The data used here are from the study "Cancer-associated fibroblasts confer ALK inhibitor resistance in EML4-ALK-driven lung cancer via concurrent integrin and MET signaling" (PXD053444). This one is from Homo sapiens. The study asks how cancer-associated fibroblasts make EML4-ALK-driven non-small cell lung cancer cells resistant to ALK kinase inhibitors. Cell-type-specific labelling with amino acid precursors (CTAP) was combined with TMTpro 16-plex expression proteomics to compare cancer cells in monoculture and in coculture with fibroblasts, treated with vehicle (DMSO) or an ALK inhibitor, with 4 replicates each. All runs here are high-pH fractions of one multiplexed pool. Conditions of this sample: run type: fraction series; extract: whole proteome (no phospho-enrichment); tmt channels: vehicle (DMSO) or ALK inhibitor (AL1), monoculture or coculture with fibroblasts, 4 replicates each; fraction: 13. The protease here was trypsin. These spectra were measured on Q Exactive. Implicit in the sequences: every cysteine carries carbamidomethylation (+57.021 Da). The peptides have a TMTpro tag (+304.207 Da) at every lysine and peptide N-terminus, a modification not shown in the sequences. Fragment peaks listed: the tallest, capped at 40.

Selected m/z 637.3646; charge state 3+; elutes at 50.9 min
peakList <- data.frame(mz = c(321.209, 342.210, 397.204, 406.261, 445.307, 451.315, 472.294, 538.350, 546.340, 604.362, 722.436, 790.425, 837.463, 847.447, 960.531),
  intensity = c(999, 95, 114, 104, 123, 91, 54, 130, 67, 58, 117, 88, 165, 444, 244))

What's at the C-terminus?
Lysine, i.e. K.

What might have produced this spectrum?
TPTGEGLLDSPSK (99%)

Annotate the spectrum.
{"y(1)+": 451.315, "y(2)+": 538.350, "y(4)+": 722.436, "y(5)+": 837.463, "b(1)+": 406.261, "b(3)+": 604.362, "b(5)+": 790.425, "b(6)+": 847.447, "b(7)+": 960.531}

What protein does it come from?
Supervillin (SVIL, O95425), residues 1111 to 1123.

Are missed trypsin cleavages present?
No missed sites.

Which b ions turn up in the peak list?
b1, b3, b5, b6 and b7.